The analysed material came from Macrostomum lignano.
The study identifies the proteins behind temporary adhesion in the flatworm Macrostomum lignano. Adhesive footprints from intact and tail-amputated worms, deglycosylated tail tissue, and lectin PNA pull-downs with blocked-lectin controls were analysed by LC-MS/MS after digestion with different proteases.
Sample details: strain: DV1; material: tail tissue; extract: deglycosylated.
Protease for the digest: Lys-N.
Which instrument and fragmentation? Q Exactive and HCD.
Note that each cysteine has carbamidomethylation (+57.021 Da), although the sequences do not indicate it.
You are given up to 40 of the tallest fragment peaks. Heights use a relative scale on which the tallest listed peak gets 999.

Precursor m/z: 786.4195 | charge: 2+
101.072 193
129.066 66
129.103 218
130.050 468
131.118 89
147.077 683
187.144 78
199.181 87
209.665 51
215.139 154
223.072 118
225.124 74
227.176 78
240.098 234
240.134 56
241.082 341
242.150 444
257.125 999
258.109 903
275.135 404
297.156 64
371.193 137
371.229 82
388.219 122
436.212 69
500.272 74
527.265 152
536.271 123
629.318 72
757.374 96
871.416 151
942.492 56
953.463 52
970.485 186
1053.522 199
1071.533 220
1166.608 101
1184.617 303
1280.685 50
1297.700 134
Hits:
- KELEEQNVTLLQQ [high]
Chemical formula: C67H114N18O25
Calculated monoisotopic mass: 1570.8203 Da
Mass error: +2.7 ppm
Share of listed intensity explained: 85%
Bond coverage: 10 of 12
Neutral mass: 1570.824 Da
Stretches of unproven order: K1-L3
Assigned peaks: 101.072 -> imm. Q, 129.066 -> y1-H2O, 130.050 -> y1-NH3, 147.077 -> y1, 187.144 -> int TL-CO, 199.181 -> int LL-CO, 215.139 -> int TL, 227.176 -> int LL, 240.134 -> b2-H2O, 242.150 -> int LQ, 257.125 -> y2-H2O, 258.109 -> y2-NH3, 275.135 -> y2, 371.193 -> y3-NH3, 371.229 -> b3, 388.219 -> y3, 436.212 -> b7^2, 500.272 -> b4, 527.265 -> b9-H2O^2, 536.271 -> b9^2, 629.318 -> b5, 757.374 -> b6, 871.416 -> b7, 942.492 -> a8, 953.463 -> b8-NH3, 970.485 -> b8, 1053.522 -> b9-H2O, 1071.533 -> b9, 1166.608 -> b10-H2O, 1184.617 -> b10, 1280.685 -> b11-NH3, 1297.700 -> b11